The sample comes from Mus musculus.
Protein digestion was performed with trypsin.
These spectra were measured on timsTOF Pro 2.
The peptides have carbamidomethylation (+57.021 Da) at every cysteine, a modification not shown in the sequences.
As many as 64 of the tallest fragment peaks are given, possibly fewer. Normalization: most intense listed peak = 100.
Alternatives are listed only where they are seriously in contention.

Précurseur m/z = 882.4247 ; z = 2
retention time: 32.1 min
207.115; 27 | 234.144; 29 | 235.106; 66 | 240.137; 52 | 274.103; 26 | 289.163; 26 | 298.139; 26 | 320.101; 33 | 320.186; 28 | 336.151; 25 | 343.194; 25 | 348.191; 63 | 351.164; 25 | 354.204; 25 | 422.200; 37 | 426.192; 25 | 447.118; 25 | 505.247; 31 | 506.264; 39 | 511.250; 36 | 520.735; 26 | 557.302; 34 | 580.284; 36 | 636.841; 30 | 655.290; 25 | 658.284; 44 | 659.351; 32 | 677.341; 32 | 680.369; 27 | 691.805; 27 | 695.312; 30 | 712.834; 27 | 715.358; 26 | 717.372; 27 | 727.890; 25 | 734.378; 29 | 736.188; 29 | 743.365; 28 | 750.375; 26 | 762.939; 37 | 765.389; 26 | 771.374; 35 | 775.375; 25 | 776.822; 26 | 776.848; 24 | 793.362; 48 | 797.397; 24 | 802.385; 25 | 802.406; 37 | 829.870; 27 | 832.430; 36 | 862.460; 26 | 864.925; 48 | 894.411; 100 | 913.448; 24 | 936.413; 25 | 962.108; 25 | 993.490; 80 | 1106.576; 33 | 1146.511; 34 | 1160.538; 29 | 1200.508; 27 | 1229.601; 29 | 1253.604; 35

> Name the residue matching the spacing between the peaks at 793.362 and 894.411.
Measured gap 101.049 versus residue mass 101.048: a match to threonine (T).

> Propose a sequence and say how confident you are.
YAIYM(ox)IVTSDESSIR 99%

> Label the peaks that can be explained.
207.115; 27 [a2] | 234.144; 29 [?] | 235.106; 66 [b2] | 240.137; 52 [?] | 274.103; 26 [?] | 289.163; 26 [?] | 298.139; 26 [?] | 320.101; 33 [?] | 320.186; 28 [?] | 336.151; 25 [?] | 343.194; 25 [?] | 348.191; 63 [b3] | 351.164; 25 [?] | 354.204; 25 [?] | 422.200; 37 [?] | 426.192; 25 [?] | 447.118; 25 [?] | 505.247; 31 [?] | 506.264; 39 [?] | 511.250; 36 [b4] | 520.735; 26 [?] | 557.302; 34 [?] | 580.284; 36 [?] | 636.841; 30 [?] | 655.290; 25 [?] | 658.284; 44 [b5] | 659.351; 32 [?] | 677.341; 32 [?] | 680.369; 27 [?] | 691.805; 27 [?] | 695.312; 30 [?] | 712.834; 27 [?] | 715.358; 26 [?] | 717.372; 27 [?] | 727.890; 25 [?] | 734.378; 29 [?] | 736.188; 29 [?] | 743.365; 28 [?] | 750.375; 26 [?] | 762.939; 37 [?] | 765.389; 26 [y13^2+] | 771.374; 35 [b6] | 775.375; 25 [?] | 776.822; 26 [?] | 776.848; 24 [?] | 793.362; 48 [y7] | 797.397; 24 [?] | 802.385; 25 [?] | 802.406; 37 [?] | 829.870; 27 [?] | 832.430; 36 [?] | 862.460; 26 [?] | 864.925; 48 [?] | 894.411; 100 [y8] | 913.448; 24 [?] | 936.413; 25 [?] | 962.108; 25 [?] | 993.490; 80 [y9] | 1106.576; 33 [y10] | 1146.511; 34 [?] | 1160.538; 29 [?] | 1200.508; 27 [?] | 1229.601; 29 [?] | 1253.604; 35 [y11]

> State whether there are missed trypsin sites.
No missed sites.

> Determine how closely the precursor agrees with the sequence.
m/z (calc) = 882.4297; error = -5.6 ppm.

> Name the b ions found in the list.
b2, b3, b4, b5 and b6.

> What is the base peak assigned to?
The ion y8 accounts for m/z 894.411: the last 8 residues (TSDESSIR), charge 1+.